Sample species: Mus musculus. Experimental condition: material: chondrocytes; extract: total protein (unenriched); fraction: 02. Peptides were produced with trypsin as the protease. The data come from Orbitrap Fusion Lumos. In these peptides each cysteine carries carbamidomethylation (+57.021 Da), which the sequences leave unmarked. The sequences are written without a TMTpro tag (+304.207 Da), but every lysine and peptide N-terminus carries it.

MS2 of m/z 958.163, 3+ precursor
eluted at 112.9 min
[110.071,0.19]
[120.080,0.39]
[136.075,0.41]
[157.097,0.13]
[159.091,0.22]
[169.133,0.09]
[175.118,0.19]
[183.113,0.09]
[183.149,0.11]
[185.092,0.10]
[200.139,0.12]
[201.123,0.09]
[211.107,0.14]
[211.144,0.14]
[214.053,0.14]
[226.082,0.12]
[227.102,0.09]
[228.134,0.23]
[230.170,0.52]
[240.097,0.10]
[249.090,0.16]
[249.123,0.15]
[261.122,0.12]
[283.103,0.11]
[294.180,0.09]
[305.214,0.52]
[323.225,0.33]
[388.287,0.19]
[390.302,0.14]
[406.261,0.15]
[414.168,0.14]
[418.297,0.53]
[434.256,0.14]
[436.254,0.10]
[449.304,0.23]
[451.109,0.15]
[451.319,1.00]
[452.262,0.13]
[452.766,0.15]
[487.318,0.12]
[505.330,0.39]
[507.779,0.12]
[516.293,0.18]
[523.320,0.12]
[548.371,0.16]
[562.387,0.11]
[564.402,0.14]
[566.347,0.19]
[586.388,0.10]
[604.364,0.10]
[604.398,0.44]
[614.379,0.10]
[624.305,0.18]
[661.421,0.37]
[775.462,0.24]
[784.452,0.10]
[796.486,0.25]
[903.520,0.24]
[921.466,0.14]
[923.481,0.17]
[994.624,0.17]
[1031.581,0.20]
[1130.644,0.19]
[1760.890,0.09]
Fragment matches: 414.168 = y3 | 624.305 = y5 | 418.297 = b1 | 505.330 = b2 | 604.398 = b3 | 661.421 = b4 | 775.462 = b5 | 903.520 = b6 | 1031.581 = b7 | 1130.644 = b8 | 249.123 = y2-CH4SO | 487.318 = b2-H2O | 586.388 = b3-H2O | 390.302 = a1 | 120.080 = immonium F | 136.075 = immonium Y | 305.214 = intact tag
Peptide candidates: {"LSVGNQQVQVGVVQYSEEPITM[Oxidation]F": "85%"}
Modifications: oxidation on M22
Formula: C121[13C]7H203N29[15N]2O41S
Calculated mass: 2871.4649 Da
Share of listed intensity explained: 37%
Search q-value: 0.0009
Protein's organism: Mus musculus
Measured neutral mass: 2871.467 Da
Termini: one end was not made by the enzyme